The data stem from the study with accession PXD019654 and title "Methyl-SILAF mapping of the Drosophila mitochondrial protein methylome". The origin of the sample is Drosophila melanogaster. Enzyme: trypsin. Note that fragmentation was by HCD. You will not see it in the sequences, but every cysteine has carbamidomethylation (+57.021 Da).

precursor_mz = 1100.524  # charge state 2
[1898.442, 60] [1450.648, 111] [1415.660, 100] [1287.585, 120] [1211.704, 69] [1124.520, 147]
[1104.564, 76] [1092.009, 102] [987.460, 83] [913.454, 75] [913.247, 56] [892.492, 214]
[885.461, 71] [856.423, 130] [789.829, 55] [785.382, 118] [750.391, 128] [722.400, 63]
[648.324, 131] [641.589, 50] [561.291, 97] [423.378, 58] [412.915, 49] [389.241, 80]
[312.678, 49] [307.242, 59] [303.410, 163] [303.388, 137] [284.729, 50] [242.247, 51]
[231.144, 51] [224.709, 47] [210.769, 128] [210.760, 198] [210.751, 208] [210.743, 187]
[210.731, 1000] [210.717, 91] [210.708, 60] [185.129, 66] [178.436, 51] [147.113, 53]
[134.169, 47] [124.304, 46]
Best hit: ALLNNSHYYHMAHSGDLEK (high)
Chemical formula: C96H142N28O30S; Calculated mass: 2199.0167 Da; Share of listed intensity explained: 34%; Cleavages seen: 11 of 18; Taxon: Drosophila melanogaster; Observed mass: 2199.033 Da
What each peak is: y1 at 147.113; y3 at 389.241; y5 at 561.291; y6 at 648.324; y7 at 785.382; y8 at 856.423; y9 at 987.460; y10 at 1124.520; y11 at 1287.585; y12 at 1450.648; b2 at 185.129; b7 at 750.391; b8 at 913.454; b12 at 1415.660; a7 at 722.400; a8 at 885.461; parent-NH3(2+) at 1092.009